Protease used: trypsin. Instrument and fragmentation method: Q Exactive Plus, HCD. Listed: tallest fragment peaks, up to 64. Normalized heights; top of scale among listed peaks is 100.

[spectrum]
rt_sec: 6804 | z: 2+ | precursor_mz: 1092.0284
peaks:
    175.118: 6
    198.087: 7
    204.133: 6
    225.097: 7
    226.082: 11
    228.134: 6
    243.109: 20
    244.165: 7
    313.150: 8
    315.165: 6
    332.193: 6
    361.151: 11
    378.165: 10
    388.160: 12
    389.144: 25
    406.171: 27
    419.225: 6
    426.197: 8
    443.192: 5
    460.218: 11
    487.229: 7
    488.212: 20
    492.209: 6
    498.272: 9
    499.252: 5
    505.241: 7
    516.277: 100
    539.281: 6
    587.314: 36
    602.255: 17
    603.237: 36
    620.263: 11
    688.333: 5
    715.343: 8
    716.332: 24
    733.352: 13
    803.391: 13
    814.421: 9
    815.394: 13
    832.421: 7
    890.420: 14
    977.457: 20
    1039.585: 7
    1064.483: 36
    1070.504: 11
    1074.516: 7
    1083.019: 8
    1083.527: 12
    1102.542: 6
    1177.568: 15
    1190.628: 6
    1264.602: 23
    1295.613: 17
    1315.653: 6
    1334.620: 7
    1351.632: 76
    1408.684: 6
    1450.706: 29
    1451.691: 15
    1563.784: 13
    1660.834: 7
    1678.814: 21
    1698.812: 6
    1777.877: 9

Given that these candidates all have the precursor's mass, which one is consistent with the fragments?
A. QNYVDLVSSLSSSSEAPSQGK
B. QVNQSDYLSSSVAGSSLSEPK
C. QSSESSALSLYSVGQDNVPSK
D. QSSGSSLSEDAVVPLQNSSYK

The answer is A, QNYVDLVSSLSSSSEAPSQGK.

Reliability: high, 99%
Assignments:
y5 516.277
y14 1351.632
b5-NH3 603.237
y6 587.314
y11 1064.483
y15 1450.706
b3 406.171
b3-NH3 389.144
y13 1264.602
y17 1678.814
b2 243.109
y10 977.457
b4-NH3 488.212
b5-H2O 602.255
y12 1177.568
y9 890.420
y8 803.391
y16 1563.784
b6 733.352
b7-NH3 815.394
p-H2O++ M+1 1083.527
b3-H2O 388.160
b2-NH3 226.082
b5 620.263
internal YVD 378.165
y18 1777.877
y5-H2O 498.272
internal PSQ 313.150
b6-H2O 715.343
p-H2O++ 1083.019
b7 832.421
b4-H2O 487.229
b4 505.241
b2-H2O 225.097
b10-NH3 1102.542
y4 419.225
y2 204.133
internal NYVD 492.209
y3-NH3 315.165
y3 332.193
y5-NH3 499.252